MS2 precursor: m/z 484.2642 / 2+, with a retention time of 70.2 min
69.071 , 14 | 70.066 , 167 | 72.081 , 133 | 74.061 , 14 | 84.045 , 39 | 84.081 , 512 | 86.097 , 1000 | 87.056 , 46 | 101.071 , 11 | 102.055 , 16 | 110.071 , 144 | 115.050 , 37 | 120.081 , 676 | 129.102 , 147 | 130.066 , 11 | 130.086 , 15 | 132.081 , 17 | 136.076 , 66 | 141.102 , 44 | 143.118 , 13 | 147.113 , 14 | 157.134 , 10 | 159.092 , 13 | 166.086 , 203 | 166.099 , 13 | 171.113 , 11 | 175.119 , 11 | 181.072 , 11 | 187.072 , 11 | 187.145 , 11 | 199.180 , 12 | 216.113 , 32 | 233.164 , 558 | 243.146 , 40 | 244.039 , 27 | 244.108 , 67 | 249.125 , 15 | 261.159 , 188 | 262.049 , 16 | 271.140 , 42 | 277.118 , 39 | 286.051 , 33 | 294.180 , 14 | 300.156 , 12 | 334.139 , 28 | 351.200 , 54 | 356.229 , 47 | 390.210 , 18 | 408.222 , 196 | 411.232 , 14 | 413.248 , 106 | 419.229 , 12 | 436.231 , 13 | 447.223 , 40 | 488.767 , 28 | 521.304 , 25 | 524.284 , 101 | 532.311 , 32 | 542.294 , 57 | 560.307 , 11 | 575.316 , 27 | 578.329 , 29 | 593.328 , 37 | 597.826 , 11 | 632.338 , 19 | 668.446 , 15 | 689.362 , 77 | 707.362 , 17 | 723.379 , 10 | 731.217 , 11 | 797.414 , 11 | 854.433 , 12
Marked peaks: y1 +F (166.086) | y2 +K(gg) (408.222) | y3 +L (521.304) | y4 +G (578.329) | y5 +E (707.362) | y6 +F (854.433) | b2 +LF (261.159) | b4 +EG (447.223) | b5 +L (560.307) | y2-H2O (390.210) | y5-H2O (689.362) | b2-H2O (243.146) | b5-H2O (542.294) | a2 (233.164) | a4 (419.229) | a5 (532.311) | GL-CO internal (143.118) | GL internal (171.113) | EG internal (187.072) | FE-CO internal (249.125) | FE internal (277.118) | EGL internal (300.156) | FEG internal (334.139) | LK(gg) internal (356.229) | GLK(gg) internal (413.248) | imm(E-H2O) (84.045) | imm(L/I) (86.097) | imm(E) (102.055) | imm(F) (120.081)
Putative peptide: LFEGLK(gg)F
Reliability: 99%
Modified residues: a diglycine remnant of ubiquitin on K6
Molecular formula: C47H70N10O12
Mass error: -3.7 ppm
Explained intensity: 63%
Observed mass: 966.514 Da
Specificity: one end was not made by the enzyme

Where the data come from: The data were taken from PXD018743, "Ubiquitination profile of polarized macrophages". Species of origin: Mus musculus. Recorded for this sample: material: macrophages; treatment: interleukin-4; extract: K-ε-GG ubiquitin remnant peptide enrichment. The peptides result from digestion with trypsin. Instrument: Q Exactive (fragmentation by HCD).